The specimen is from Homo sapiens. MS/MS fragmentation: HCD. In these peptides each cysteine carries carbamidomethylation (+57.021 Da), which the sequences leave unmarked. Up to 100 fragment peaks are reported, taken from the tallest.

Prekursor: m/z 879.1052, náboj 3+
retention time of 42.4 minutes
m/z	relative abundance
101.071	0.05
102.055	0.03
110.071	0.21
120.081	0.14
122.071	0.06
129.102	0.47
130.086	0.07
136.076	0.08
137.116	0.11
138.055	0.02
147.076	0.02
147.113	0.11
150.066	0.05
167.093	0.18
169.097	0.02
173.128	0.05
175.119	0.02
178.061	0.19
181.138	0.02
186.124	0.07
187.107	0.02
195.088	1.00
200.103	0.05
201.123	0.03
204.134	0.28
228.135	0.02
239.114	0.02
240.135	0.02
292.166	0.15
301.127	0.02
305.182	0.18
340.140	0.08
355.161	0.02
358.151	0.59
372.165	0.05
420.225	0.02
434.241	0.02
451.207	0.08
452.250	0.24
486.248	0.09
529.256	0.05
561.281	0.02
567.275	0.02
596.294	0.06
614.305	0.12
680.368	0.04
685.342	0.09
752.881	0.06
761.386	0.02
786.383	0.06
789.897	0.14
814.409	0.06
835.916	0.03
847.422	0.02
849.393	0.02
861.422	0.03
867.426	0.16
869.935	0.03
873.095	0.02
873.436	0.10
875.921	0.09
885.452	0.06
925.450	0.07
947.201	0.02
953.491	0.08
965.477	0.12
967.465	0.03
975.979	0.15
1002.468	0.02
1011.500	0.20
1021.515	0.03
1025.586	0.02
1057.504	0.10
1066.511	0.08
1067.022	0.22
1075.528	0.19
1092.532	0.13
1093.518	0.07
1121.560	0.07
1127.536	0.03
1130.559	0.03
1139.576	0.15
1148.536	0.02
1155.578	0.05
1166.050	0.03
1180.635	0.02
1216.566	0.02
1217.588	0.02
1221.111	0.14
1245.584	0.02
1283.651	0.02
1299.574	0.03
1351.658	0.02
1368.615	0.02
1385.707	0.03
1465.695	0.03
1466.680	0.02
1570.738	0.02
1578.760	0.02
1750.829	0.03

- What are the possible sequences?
  * GHYKQATVGDINTERPGMLDFTGK | very high, 99%

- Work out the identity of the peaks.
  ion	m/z
immonium Q	101.07
immonium E	102.06
immonium H	110.07
immonium F	120.08
y1-18	129.10
y1-17	130.09
immonium Y	136.08
y1	147.11
a2	167.09
TV-28 internal	173.13
y2-18	186.12
y2-17	187.11
b2	195.09
QA internal	200.10
TV internal	201.12
y2	204.13
IN internal	228.14
YK internal	292.17
HY internal	301.13
y3	305.18
b3-18	340.14
b3	358.15
YKQ internal	420.23
y4-18	434.24
y4	452.25
b4	486.25
b10(2+)	529.26
y10(2+)	561.28
y5	567.28
b5-18	596.29
b5	614.31
y6	680.37
b6	685.34
b7	786.38
y14(2+)	789.90
y22(3+)	814.41
b15(2+)	835.92
y15(2+)	847.42
y16-17(2+)	867.43
precursor-18(3+)	873.10
precursor-17(3+)	873.44
y16(2+)	875.92
b8	885.45
y17(2+)	925.45
y9	965.48
y18-17(2+)	967.47
y18(2+)	975.98
y19(2+)	1011.50
b10	1057.50
y20-18(2+)	1066.51
y20-17(2+)	1067.02
y20(2+)	1075.53
b20(2+)	1092.53
y10	1121.56
y21-18(2+)	1130.56
y21(2+)	1139.58
b21(2+)	1166.05
b22(2+)	1216.57
y22(2+)	1221.11
y12	1351.66
y13	1465.70
y16	1750.83